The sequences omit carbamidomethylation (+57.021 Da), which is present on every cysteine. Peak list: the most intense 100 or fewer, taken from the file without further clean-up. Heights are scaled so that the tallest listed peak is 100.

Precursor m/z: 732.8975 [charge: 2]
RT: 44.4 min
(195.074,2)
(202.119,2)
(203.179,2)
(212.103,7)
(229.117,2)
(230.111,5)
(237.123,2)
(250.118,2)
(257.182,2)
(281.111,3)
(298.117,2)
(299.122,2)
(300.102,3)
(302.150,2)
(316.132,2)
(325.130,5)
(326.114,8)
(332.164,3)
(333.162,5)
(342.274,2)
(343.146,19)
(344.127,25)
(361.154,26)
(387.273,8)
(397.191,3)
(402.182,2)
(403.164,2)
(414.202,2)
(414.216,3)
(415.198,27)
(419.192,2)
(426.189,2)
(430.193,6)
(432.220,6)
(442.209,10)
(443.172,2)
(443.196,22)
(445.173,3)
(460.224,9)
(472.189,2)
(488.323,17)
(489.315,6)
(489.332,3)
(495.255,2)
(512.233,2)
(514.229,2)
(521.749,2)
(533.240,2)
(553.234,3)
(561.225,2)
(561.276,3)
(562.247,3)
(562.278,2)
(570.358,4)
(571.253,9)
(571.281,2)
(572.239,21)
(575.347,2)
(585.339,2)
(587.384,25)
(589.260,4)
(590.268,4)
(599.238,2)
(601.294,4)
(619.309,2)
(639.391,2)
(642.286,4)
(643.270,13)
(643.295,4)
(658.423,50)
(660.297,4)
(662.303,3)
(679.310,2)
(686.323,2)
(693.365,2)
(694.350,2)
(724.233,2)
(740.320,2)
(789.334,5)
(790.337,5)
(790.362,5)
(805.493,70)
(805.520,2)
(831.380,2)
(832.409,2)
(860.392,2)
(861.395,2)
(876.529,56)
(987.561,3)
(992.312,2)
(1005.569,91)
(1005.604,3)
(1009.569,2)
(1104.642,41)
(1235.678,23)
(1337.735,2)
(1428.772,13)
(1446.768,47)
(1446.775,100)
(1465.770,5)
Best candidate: QTMVEAFAVTLVR, very high, 99%
Mods: none; Precursor mass error: -0.1 ppm; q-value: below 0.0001; Protein's organism: Caulobacter vibrioides; Stretches of unproven order: Q1-T2, L11-R13
Ion assignments:
- a2, 202.119
- b2-H2O, 212.103
- int VE, 229.117
- b2, 230.111
- int TMV, 332.164
- a3, 333.162
- b3-H2O, 343.146
- b3-NH3, 344.127
- b3, 361.154
- y3, 387.273
- int EAFA, 419.192
- b4-H2O, 442.209
- b4-NH3, 443.196
- b4, 460.224
- y4, 488.323
- y5-NH3, 570.358
- b5-H2O, 571.253
- b5-NH3, 572.239
- y5, 587.384
- b5, 589.260
- b6-H2O, 642.286
- b6-NH3, 643.270
- y6, 658.423
- b6, 660.297
- y7, 805.493
- b8-H2O, 860.392
- b8-H2O M+1, 861.395
- y8, 876.529
- y9-H2O, 987.561
- y9, 1005.569
- y10, 1104.642
- y11, 1235.678

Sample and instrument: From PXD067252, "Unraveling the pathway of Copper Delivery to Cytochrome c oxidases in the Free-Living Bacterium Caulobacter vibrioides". Organism of origin: Caulobacter vibrioides NA1000. Conditions of this sample: strain: NA1000; material: whole cells. The proteins underwent trypsin digestion. MS/MS acquired on timsTOF Pro.